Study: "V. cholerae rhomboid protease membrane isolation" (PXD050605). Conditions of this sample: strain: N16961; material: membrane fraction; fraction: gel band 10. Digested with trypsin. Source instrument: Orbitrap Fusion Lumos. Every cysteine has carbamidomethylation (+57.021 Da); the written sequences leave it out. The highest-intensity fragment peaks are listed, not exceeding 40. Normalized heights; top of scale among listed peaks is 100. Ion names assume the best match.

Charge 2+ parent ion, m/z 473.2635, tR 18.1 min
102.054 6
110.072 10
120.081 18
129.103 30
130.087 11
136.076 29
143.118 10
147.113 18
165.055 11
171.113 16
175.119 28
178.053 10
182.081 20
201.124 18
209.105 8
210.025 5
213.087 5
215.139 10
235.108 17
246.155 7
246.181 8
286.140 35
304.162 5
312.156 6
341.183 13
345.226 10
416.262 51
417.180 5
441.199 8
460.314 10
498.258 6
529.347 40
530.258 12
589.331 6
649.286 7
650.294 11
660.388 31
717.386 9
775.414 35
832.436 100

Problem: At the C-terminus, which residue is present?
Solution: That is arginine (R).

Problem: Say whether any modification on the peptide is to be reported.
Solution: Nope.

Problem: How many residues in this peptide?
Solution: A total of 9 residues.

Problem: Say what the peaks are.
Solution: 143.118 is a2; 171.113 is b2; 175.119 is y1; 246.155 is y2; 286.140 is b3; 345.226 is y3; 416.262 is y4; 417.180 is b4; 529.347 is y5; 660.388 is y6; 775.414 is y7; 832.436 is y8

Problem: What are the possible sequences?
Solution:
1. IGDMIAVAR (confidence 99%)

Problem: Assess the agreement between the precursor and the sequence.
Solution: Compared with the calculated m/z (473.2629), the error amounts to +1.2 ppm.